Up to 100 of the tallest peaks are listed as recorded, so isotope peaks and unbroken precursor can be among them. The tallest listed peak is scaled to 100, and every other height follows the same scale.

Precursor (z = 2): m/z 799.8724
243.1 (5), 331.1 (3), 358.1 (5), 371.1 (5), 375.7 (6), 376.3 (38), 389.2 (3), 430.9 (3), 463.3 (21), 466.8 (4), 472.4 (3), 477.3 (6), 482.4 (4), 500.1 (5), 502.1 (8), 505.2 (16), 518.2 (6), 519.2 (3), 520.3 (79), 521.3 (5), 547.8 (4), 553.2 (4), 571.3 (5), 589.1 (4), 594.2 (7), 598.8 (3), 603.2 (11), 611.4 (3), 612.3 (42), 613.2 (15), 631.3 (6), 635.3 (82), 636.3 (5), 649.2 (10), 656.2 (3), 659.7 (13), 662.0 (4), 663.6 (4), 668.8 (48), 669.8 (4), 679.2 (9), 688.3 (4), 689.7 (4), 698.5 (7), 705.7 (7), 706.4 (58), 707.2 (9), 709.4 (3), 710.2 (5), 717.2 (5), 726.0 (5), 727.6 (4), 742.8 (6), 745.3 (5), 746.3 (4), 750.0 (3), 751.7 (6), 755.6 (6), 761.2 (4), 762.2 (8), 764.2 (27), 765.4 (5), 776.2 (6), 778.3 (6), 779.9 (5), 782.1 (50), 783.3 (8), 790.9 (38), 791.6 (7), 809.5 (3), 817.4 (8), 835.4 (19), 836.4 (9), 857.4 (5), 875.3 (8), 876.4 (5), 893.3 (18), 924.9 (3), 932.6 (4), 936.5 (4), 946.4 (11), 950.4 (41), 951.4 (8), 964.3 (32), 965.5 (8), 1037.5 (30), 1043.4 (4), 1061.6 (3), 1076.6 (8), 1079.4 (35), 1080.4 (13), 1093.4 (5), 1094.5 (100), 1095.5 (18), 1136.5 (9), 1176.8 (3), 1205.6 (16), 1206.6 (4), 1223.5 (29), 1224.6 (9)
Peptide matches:
  FDIEGSDEADGSK[TMT6plex] [confident, 99%]
Mods: a TMT 6/10/11-plex tag on K13
Calculated mass: 1597.7311 Da
Mass error: -0.5 ppm
Intensity explained: 70%
Bonds covered: 11 of 12
Organism: Homo sapiens
Stretches of unproven order: F1-D2
Peak annotations: 376.3 [y1], 463.3 [y2], 520.3 [y3], 635.3 [y4], 706.4 [y5], 835.4 [y6], 950.4 [y7], 1037.5 [y8], 1094.5 [y9], 612.3 [y10++], 668.8 [y11++], 505.2 [b4], 649.2 [b6], 764.2 [b7], 893.3 [b8], 964.3 [b9], 1079.4 [b10], 1136.5 [b11], 688.3 [y5-H2O], 817.4 [y6-H2O], 603.2 [y10-H2O++], 631.3 [b6-H2O], 875.3 [b8-H2O], 946.4 [b9-H2O], 1223.5 [y10 or b12], 790.9 [p-H2O++], 521.3 [y3 13C], 636.3 [y4 13C], 707.2 [y5 13C], 765.4 [b7 13C], 836.4 [y6 13C], 876.4 [b8-H2O 13C], 951.4 [y7 13C], 965.5 [b9 13C], 1080.4 [b10 13C], 1095.5 [y9 13C]

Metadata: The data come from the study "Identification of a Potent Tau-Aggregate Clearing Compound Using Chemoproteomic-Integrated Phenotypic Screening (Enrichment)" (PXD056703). The sample analysed here came from Homo sapiens. Sample details: strain: SH-SY5Y; material: cell lysate; extract: streptavidin enrichment of probe-labelled proteins. Proteolysis: trypsin. MS instrument: Orbitrap Fusion Lumos | fragmentation: CID. Fragment tolerance: 0.5 m/z.